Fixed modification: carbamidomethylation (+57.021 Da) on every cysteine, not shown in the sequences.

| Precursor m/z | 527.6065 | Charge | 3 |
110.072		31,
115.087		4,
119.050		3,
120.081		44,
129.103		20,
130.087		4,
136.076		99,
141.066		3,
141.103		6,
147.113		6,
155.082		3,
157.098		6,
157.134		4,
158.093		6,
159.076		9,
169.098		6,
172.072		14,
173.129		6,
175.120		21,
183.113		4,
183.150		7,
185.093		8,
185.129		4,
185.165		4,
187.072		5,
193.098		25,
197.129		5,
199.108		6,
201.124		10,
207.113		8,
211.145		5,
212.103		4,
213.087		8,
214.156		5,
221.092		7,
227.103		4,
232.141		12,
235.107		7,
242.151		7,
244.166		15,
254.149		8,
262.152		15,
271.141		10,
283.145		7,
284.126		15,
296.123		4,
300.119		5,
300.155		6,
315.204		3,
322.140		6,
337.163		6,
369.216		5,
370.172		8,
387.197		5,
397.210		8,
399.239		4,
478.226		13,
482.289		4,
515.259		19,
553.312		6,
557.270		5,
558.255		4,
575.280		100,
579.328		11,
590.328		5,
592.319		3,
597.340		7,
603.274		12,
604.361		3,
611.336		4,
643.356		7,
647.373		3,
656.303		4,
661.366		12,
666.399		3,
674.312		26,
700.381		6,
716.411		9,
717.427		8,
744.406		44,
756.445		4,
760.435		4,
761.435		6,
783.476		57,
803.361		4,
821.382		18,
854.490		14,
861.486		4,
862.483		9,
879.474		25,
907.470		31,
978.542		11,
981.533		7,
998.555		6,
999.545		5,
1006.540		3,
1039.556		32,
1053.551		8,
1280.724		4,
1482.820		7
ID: RLEPTFYVPSESR - 99%
Theoretical neutral mass: 1579.7995 Da; Precursor error: -1.1 ppm; Explained intensity: 39%; Backbone bonds with an ion: 8 of 12; Protein match: Flavin-dependent thymidylate synthase (thyX, A0ABY3YYY9); Protein's organism: Streptomyces rimosus; Residues the ladder does not order: R1-E3, P4-T5, S10-E11
Peak identities:
mz,ion
175.120,y1
262.152,y2
478.226,y4
575.280,y5
399.239,b3
597.340,b5
744.406,b6
907.470,b7
1006.540,b8
158.093,y1-NH3
557.270,y5-H2O
558.255,y5-NH3
579.328,b5-H2O
716.411,a6
879.474,a7
978.542,a8
120.081,immonium F
136.076,immonium Y

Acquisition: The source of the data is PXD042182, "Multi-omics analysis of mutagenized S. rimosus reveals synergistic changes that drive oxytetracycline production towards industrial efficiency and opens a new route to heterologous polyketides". The sample under study is from Streptomyces rimosus subsp. rimosus. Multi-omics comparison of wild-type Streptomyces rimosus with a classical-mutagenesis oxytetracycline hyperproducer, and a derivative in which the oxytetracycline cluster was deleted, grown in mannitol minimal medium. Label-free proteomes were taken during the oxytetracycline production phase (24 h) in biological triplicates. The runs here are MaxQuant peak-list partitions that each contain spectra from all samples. The sample: material: cells. Digestion protease: trypsin. Data acquired on Q Exactive HF. Fragment peaks have been charge-reduced to 1+ wherever their charge could be determined.